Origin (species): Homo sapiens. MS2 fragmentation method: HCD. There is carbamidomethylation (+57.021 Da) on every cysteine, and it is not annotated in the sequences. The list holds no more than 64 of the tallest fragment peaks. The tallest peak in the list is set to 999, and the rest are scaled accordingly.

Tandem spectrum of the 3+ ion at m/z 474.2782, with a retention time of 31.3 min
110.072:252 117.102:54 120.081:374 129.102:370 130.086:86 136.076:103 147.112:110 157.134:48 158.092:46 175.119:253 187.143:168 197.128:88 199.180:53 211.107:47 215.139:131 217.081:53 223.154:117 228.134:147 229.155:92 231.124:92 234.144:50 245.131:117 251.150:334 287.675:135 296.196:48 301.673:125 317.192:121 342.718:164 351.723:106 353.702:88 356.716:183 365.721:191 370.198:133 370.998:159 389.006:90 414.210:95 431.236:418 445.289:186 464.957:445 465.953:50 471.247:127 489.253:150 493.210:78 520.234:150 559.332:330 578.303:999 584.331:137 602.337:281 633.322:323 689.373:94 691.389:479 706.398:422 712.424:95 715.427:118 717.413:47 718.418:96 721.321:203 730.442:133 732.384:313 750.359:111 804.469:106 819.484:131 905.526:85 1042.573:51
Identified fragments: {"y1+": 175.119, "y3+": 317.192, "y4+": 431.236, "y5+": 578.303, "y6+": 691.389, "y7+": 804.469, "y8+": 905.526, "y9+": 1042.573, "b6+": 730.442, "b6++": 365.721, "y1-NH3+": 158.092, "y4-NH3+": 414.210, "b6-H2O+": 712.424, "b6-H2O++": 356.716, "immonium H": 110.072, "immonium F": 120.081}
Leading candidate: KHLHTLIFNAAR - 99%
Modifications: none; Elemental formula: C65H105N21O15; Calculated mass: 1419.8099 Da; Intensity explained: 35%; Source protein: 5'-nucleotidase domain-containing protein 3 (NT5DC3, Q86UY8); Protein positions: 112-123